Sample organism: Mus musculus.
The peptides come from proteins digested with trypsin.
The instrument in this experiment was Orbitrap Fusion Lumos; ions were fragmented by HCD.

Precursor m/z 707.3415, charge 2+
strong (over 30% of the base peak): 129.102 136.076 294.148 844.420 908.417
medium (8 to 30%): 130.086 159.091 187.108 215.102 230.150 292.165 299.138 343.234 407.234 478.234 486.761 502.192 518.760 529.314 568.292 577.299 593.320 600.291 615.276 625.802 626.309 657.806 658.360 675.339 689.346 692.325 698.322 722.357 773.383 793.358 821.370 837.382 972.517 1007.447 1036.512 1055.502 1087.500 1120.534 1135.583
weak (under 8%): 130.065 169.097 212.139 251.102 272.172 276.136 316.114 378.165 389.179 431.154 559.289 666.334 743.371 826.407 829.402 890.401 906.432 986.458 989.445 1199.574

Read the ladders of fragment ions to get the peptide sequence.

The precursor, m/z 707.3415 with charge state 2+, has neutral mass 1412.668 Da.

Stepping through the y ions from the C-terminus, beginning from water plus a proton (19.018):
y2 294.148: +275.130 = a gap that fits F + Q, or K + M(+15.99) (order open)
y3 407.234: +113.086 = L/I
y5 722.357: +315.123 = a gap that fits E + W (order open)
y6 837.382: +115.025 = D
y7 908.417: +71.035 = A
y8 1036.512: +128.095 = K
y9 1199.574: +163.062 = Y
MH+ - last y ion: 214.10 = a gap that fits D + V (order open)

b ions: N-terminus first, starting mass one proton (1.007):
b2 215.102: +214.095 = a gap that fits D + V (order open)
b3 378.165: +163.063 = Y
b5 577.299: +199.134 = a gap that fits A + K (order open)
b6 692.325: +115.026 = D
b7 821.370: +129.045 = E
b8 1007.447: +186.077 = W
b9 1120.534: +113.087 = L/I
Step from the final b ion to the whole peptide (MH+ - H2O): 275.13 = a gap that fits F + Q, or K + M(+15.99) (order open)

Together the steps give <214.095>YKADEWL<275.130>, with each open stretch written as its mass. Leu and Ile weigh the same, so both are written L.

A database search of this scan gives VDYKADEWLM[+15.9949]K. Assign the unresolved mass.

VD accounts for the 214.095 gap (calc. 214.095).
M[+15.9949]K accounts for the 275.130 gap (calc. 275.130).
Peptide mass: 1412.665 Da (calculated).

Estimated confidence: almost certain, 99%
Fragment ions: 294.15 y(2) | 407.23 y(3) | 722.36 y(5) | 837.38 y(6) | 908.42 y(7) | 1036.51 y(8) | 518.76 y(8)^2+ | 1199.57 y(9) | 600.29 y(9)^2+ | 657.81 y(10)^2+ | 215.10 b(2) | 378.17 b(3) | 577.30 b(5) | 692.33 b(6) | 821.37 b(7) | 1007.45 b(8) | 1120.53 b(9) | 129.10 y(1)-H2O | 130.09 y(1)-NH3 | 230.15 y(2)-CH4SO | 276.14 y(2)-H2O | 343.23 y(3)-CH4SO | 529.31 y(4)-CH4SO | 658.36 y(5)-CH4SO | 773.38 y(6)-CH4SO | 844.42 y(7)-CH4SO | 890.40 y(7)-H2O | 972.52 y(8)-CH4SO | 486.76 y(8)-CH4SO^2+ | 1135.58 y(9)-CH4SO | 568.29 y(9)-CH4SO^2+ | 625.80 y(10)-CH4SO^2+ | 559.29 b(5)-H2O | 989.45 b(8)-H2O | 187.11 a(2) | 675.34 parent-CH4SO^2+ | 292.17 internal YK | 316.11 internal ADE | 431.15 internal DEW | 478.23 internal DYKA | 502.19 internal ADEW | 136.08 immonium Y | 159.09 immonium W | 626.31 y(10)-CH4SO^2+ isotope